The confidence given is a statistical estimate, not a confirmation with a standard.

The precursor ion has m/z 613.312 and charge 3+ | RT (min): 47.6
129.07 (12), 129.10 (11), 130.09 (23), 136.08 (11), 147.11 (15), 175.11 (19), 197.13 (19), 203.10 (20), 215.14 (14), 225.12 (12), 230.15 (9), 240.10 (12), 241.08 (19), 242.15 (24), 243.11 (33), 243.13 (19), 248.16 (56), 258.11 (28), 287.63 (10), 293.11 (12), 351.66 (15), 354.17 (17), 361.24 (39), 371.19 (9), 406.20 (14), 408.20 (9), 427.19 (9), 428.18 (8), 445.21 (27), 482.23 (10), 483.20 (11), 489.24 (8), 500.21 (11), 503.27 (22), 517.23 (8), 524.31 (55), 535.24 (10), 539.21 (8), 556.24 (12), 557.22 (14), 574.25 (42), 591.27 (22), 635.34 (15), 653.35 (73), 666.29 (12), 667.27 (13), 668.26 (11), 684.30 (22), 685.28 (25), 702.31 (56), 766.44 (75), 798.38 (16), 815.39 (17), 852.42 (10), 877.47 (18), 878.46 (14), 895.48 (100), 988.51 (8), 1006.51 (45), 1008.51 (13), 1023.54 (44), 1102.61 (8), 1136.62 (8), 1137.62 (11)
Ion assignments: 147.11 -> y1; 248.16 -> y2; 361.24 -> y3; 524.31 -> y4; 653.35 -> y5; 766.44 -> y6; 895.48 -> y7; 1023.54 -> y8; 1136.62 -> y9; 203.10 -> b2; 445.21 -> b4; 574.25 -> b5; 702.31 -> b6; 815.39 -> b7; 129.10 -> y1-H2O; 130.09 -> y1-NH3; 230.15 -> y2-H2O; 635.34 -> y5-H2O; 877.47 -> y7-H2O; 1006.51 -> y8-NH3; 503.27 -> y8-H2O^2; 427.19 -> b4-H2O; 428.18 -> b4-NH3; 556.24 -> b5-H2O; 557.22 -> b5-NH3; 684.30 -> b6-H2O; 685.28 -> b6-NH3; 175.11 -> a2; 197.13 -> internal LT-H2O; 215.14 -> internal LT; 225.12 -> internal EI-H2O; 240.10 -> internal QE-H2O; 242.15 -> internal QL; 243.11 -> internal NQ; 243.13 -> internal EI; 258.11 -> internal QE; 293.11 -> internal EY; 371.19 -> internal EQL; 406.20 -> internal IEY; 500.21 -> internal NQEQ; 535.24 -> internal EIEY; 136.08 -> imm Y; 1137.62 -> y9 M+1
Potential peptides:
1. TTNQEQLQEIEYLTK - 0.99
Calculated monoisotopic mass: 1836.9105 Da
From protein: Cerebellar degeneration-related protein 2 (CDR2, Q01850)
Species: Homo sapiens
Neutral mass: 1836.914 Da
Order not fixed by the main ion series: N3-Q4

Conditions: Organism of origin: Homo sapiens. Ions fragmented via HCD.